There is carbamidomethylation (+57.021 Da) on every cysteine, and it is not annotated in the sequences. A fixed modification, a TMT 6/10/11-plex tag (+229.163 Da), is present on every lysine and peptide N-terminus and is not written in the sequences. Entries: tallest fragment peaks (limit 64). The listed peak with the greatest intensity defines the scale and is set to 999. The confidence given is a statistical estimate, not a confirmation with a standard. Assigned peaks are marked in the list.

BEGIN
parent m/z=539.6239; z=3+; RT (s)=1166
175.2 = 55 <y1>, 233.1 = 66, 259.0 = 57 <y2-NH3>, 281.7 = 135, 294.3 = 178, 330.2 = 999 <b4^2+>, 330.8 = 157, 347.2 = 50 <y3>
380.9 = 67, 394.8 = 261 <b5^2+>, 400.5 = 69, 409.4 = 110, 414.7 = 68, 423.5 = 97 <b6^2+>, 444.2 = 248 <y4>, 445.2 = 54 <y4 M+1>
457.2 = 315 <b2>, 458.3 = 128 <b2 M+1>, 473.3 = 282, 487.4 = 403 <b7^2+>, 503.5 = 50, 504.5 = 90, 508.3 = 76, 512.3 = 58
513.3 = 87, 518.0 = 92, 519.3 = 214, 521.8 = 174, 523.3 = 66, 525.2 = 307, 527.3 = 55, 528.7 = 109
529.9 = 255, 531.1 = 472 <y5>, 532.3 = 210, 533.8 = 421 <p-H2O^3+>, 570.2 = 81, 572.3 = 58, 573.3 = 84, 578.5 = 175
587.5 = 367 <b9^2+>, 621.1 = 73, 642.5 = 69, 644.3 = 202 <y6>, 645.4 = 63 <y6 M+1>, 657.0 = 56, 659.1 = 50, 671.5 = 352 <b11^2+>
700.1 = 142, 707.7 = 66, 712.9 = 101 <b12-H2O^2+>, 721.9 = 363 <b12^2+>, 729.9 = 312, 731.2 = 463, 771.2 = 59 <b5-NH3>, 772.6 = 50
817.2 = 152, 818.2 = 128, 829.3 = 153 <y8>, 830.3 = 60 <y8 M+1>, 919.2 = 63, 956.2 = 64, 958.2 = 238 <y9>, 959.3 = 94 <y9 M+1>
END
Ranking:
1) ARSDEGQLSPATR (confidence 0.99)
Modified residues: only the fixed ones; Chemical formula: C63[13C]4H114N21[15N]O24; Calculated monoisotopic mass: 1615.8481 Da; Error: +1.1 ppm; Bond coverage: 10 of 12; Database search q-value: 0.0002; Measured neutral mass: 1615.850 Da

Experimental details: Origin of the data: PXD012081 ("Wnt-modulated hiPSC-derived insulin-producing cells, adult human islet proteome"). Origin (species): Homo sapiens. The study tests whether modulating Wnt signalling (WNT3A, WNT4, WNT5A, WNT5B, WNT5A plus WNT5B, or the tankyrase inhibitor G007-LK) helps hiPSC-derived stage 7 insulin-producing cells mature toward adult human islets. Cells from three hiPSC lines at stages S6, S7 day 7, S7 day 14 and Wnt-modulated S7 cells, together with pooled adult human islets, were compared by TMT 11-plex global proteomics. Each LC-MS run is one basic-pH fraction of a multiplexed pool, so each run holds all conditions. The sample: run type: fraction series; material: hiPSC-derived pancreatic endocrine cells and adult pancreatic islets (mixed in TMT pool); extract: basic pH reversed-phase peptide fraction. Proteins were digested with trypsin. Run on Orbitrap Fusion, fragmented with CID. The fragment scans are low resolution (about ±0.5 m/z).